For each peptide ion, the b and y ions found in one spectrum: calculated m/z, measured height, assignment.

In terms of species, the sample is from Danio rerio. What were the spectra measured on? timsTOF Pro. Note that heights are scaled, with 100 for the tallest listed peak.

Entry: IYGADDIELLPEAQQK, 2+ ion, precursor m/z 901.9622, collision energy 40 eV
275.171 (75) <y2>
277.155 (93) <b2>
334.176 (73) <b3>
403.230 (19) <y3>
405.213 (71) <b4>
474.267 (83) <y4>
603.310 (22) <y5>
635.267 (36) <b6>
700.362 (100) <y6>
748.351 (32) <b7>
813.446 (36) <y7>
877.394 (100) <b8>
926.531 (19) <y8>
990.478 (63) <b9>
1055.573 (39) <y9>
1103.562 (46) <b10>
1168.657 (59) <y10>

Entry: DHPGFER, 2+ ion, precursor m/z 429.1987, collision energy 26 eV
253.093 (15) <b2>
304.162 (7) <y2>
350.146 (3) <b3>
407.167 (5) <b4>
451.230 (6) <y3>
508.251 (22) <y4>
554.236 (3) <b5>
605.304 (100) <y5>
742.363 (5) <y6>

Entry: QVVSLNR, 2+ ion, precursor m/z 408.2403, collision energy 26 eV
175.119 (25) <y1>
228.134 (23) <b2>
289.162 (40) <y2>
327.203 (18) <b3>
402.246 (69) <y3>
489.278 (100) <y4>
588.346 (79) <y5>
687.415 (28) <y6>

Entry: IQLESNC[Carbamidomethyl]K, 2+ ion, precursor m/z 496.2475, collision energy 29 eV
242.150 (40) <b2>
307.143 (8) <y2>
355.234 (26) <b3>
421.186 (38) <y3>
508.218 (42) <y4>
571.309 (6) <b5>
637.261 (81) <y5>
750.345 (100) <y6>
878.404 (8) <y7>

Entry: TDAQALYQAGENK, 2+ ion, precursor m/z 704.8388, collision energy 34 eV
217.082 (29) <b2>
261.156 (80) <y2>
288.119 (84) <b3>
390.198 (13) <y3>
416.178 (66) <b4>
447.220 (98) <y4>
487.215 (89) <b5>
518.257 (100) <y5>
600.299 (42) <b6>
646.315 (77) <y6>
763.362 (23) <b7>
809.379 (54) <y7>
891.421 (27) <b8>
922.463 (41) <y8>
962.458 (11) <b9>
993.500 (37) <y9>
1019.479 (40) <b10>
1121.559 (59) <y10>
1192.596 (13) <y11>

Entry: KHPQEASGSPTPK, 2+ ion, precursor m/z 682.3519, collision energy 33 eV
244.166 (92) <y2>
266.161 (100) <b2>
363.214 (55) <b3>
442.266 (54) <y4>
491.272 (53) <b4>
529.298 (58) <y5>
586.320 (29) <y6>
673.352 (96) <y7>
691.352 (29) <b6>
744.389 (68) <y8>
778.384 (54) <b7>
835.406 (32) <b8>
873.431 (45) <y9>
922.438 (39) <b9>
1001.490 (12) <y10>
1019.490 (28) <b10>
1098.543 (79) <y11>
1120.538 (26) <b11>

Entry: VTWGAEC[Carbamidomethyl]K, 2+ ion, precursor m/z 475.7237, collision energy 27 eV
201.123 (3) <b2>
307.143 (27) <y2>
387.203 (1) <b3>
436.186 (21) <y3>
444.224 (2) <b4>
507.223 (19) <y4>
564.245 (100) <y5>
750.324 (62) <y6>
851.372 (22) <y7>

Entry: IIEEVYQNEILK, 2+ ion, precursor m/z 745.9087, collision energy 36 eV
227.175 (60) <b2>
260.197 (56) <y2>
356.218 (39) <b3>
373.281 (87) <y3>
485.261 (17) <b4>
502.324 (25) <y4>
584.329 (8) <b5>
616.366 (30) <y5>
744.425 (45) <y6>
747.392 (100) <b6>
875.451 (51) <b7>
907.488 (20) <y7>
1006.557 (23) <y8>
1135.599 (8) <y9>
1231.620 (8) <b10>
1264.642 (43) <y10>

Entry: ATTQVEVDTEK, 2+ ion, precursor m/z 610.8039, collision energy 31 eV
377.203 (88) <y3>
402.198 (52) <b4>
492.230 (62) <y4>
591.298 (67) <y5>
720.341 (100) <y6>
819.409 (81) <y7>
945.452 (75) <b9>
947.468 (23) <y8>
1048.516 (71) <y9>

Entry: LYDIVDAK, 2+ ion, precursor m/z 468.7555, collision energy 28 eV
218.150 (11) <y2>
277.155 (10) <b2>
392.182 (19) <b3>
432.245 (44) <y4>
545.329 (18) <y5>
660.356 (100) <y6>
823.420 (21) <y7>

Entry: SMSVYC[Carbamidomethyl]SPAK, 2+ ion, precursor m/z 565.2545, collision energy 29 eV
218.150 (41) <y2>
219.080 (47) <b2>
306.112 (100) <b3>
315.203 (94) <y3>
402.235 (19) <y4>
405.180 (7) <b4>
562.265 (36) <y5>
725.329 (62) <y6>
824.397 (20) <y7>
911.429 (67) <y8>